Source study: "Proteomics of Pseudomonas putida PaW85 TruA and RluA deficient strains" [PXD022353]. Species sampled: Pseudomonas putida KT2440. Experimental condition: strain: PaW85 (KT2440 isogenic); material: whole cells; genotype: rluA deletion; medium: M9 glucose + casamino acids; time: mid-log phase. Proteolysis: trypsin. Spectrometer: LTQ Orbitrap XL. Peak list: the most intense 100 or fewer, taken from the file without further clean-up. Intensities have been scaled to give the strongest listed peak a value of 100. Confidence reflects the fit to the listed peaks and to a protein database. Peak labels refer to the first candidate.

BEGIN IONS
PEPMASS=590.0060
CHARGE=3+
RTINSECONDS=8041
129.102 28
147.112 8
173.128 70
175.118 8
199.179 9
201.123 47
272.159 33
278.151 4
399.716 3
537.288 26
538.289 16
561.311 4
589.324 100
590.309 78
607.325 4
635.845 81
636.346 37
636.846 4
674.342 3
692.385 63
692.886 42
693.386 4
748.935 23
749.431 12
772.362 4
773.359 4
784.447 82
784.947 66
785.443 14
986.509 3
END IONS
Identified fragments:
173.128,a2
175.118,y1
201.123,b2
272.159,b3
607.325,y11++
635.845,y12++
636.346,y12++ 13C
636.846,y12++ 13C2
692.385,y13++
692.886,y13++ 13C
693.386,y13++ 13C2
748.935,y14++
749.431,y14++ 13C
784.447,y15++
784.947,y15++ 13C
785.443,y15++ 13C2
986.509,y9
Putative peptide: SIALIGARPELSVSQAR (probable, 90%)
Modifications: none | Formula: C76H134N24O24 | Calculated monoisotopic mass: 1767.0003 Da | Precursor mass error: -2.3 ppm | Protein match: Catabolite repressor-activator, DNA-binding transcriptional dual regulator (cra, Q88PQ6) | Measured neutral mass: 1766.996 Da | Order not fixed by the main ion series: S1-I2, A7-R8, P9-A16